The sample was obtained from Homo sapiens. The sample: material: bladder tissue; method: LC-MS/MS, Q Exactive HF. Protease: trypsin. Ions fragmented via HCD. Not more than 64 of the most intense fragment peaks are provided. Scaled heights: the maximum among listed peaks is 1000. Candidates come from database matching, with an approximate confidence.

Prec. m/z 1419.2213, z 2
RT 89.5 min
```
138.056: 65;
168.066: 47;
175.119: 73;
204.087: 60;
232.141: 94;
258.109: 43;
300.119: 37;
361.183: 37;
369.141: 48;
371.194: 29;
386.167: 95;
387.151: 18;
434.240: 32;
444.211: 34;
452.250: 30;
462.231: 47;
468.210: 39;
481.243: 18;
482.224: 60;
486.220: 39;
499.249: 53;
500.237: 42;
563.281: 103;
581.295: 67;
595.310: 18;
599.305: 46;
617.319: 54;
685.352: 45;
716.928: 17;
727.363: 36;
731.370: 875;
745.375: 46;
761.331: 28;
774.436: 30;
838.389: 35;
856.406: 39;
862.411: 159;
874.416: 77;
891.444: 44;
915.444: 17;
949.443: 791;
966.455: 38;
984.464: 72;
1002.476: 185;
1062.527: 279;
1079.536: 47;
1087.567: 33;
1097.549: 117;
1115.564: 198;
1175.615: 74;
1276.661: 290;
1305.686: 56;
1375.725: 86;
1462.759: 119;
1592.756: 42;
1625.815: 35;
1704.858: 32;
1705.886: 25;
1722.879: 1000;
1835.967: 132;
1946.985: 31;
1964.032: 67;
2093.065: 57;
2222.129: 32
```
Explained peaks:
175.119: y1
232.141: y2
361.183: y3
462.231: y4
563.281: y5
731.370: y7
862.411: y8
949.443: y9
1062.527: y10
1175.615: y11
1276.661: y12
1375.725: y13
1462.759: y14
1625.815: y15
1722.879: y16
1835.967: y17
1964.032: y18
2093.065: y19
617.319: b6
745.375: b7
874.416: b8
1002.476: b9
1115.564: b10
1704.858: y16-H2O
1946.985: y18-NH3
500.237: b5-H2O
599.305: b6-H2O
727.363: b7-H2O
856.406: b8-H2O
984.464: b9-H2O
1097.549: b10-H2O
1087.567: a10
258.109: int(QE)
371.194: int(EQL)
386.167: int(QEQ)
444.211: int(ESVQ)
499.249: int(QEQL)
Best hit: LSTESVQEQLPYSVTLISMPATTEGR, 0.98
Mods: none
Elemental formula: C122H201N31O44S
Calculated mass: 2836.4164 Da
Precursor mass error: +4.1 ppm
Explained intensity: 84%
Organism: Homo sapiens
Order taken from the database: L1-V6, P20-A21